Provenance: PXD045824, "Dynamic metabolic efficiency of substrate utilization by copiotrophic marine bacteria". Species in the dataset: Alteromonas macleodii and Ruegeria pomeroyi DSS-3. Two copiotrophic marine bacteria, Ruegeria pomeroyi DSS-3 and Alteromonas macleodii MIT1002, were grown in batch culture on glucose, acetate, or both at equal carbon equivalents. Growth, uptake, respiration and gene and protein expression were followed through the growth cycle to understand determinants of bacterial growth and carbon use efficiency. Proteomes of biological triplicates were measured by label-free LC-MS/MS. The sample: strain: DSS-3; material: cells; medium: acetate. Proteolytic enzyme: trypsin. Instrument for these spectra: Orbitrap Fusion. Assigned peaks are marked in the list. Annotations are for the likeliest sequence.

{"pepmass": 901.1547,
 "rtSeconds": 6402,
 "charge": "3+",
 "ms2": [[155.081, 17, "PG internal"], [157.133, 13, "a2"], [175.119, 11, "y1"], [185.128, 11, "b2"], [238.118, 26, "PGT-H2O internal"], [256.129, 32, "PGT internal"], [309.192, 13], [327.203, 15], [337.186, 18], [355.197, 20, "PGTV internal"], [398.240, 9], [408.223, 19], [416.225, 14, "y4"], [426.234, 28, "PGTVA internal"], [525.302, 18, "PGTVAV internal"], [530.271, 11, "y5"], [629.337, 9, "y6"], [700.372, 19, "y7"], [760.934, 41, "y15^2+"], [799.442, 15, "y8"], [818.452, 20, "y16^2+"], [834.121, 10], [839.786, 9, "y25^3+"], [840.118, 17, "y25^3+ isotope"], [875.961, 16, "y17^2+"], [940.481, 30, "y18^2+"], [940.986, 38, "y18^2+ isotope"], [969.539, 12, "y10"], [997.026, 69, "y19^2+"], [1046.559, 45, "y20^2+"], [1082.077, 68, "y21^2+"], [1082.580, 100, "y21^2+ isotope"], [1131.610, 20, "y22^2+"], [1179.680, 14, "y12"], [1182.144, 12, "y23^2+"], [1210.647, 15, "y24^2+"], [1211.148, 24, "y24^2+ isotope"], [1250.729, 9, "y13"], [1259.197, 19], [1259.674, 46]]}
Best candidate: IAPGTVAVLEDDNRAPLGLVAVNPGSR
Probability correct: 99%
Mods: none; Calculated mass: 2700.4559 Da; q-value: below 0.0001; Protein match: PUA domain-containing protein (SPO2520, Q5LQH0); Species: Ruegeria pomeroyi